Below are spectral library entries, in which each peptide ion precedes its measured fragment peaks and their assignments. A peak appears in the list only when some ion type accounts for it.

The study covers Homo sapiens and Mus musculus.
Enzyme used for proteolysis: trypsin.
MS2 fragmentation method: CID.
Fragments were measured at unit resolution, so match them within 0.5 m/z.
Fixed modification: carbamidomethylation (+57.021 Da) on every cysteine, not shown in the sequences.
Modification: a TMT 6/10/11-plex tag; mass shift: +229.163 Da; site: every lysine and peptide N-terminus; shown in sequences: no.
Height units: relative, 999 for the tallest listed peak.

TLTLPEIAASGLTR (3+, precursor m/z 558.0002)
276.2;84 y2 / 389.1;104 y3 / 446.2;416 y4 / 447.1;68 y4 isotope / 499.5;339 b7²⁺ / 507.9;183 y10²⁺ / 533.1;305 y5 / 535.0;728 b8²⁺ / 552.2;356 parent-H2O³⁺ / 570.3;498 b9²⁺
604.3;337 y6 / 605.4;64 y6 isotope / 613.9;999 b10²⁺ / 633.4;89 b11-H2O²⁺ / 642.6;114 b11²⁺ / 658.3;221 b4 / 659.1;44 b4 isotope / 675.2;114 y7 / 699.0;242 b12²⁺ / 749.5;101 b13²⁺
884.5;74 b6 / 885.6;53 b6 isotope
Conf.: near certain

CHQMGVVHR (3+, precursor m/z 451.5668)
175.2;62 y1 / 264.2;59 b2²⁺ / 312.2;50 y2 / 328.2;999 b3²⁺ / 349.7;23 y6²⁺ / 390.3;36 b1 / 393.8;256 b4²⁺ or b8³⁺ / 411.2;184 y3 / 412.3;27 y3 isotope / 422.3;277 b5²⁺
445.9;618 parent-H2O³⁺ / 471.8;118 b6²⁺ / 499.2;44 a2 / 510.3;81 y4 / 511.4;12 y4 isotope / 521.4;39 b7²⁺ / 527.2;426 b2 / 528.2;62 b2 isotope / 567.3;544 y5 / 568.3;89 y5 isotope
590.0;103 b8²⁺ / 655.3;36 b3 / 698.4;289 y6 / 1041.5;16 b7
Conf.: near certain

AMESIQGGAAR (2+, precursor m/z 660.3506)
273.2;138 a1 / 301.2;344 b1 / 432.2;188 b2 / 533.4;57 a3 / 559.2;82 y6 / 561.2;370 b3 / 562.2;71 b3 isotope / 651.4;999 parent-H2O²⁺ / 759.4;404 y8 / 760.3;187 y8 isotope
888.3;256 y9 / 889.5;409 b6 / 946.4;83 b7 / 1003.5;115 b8 / 1004.4;52 b8 isotope / 1019.4;350 y10 / 1020.5;173 y10 isotope / 1074.5;131 b9 / 1145.5;210 b10
Conf.: near certain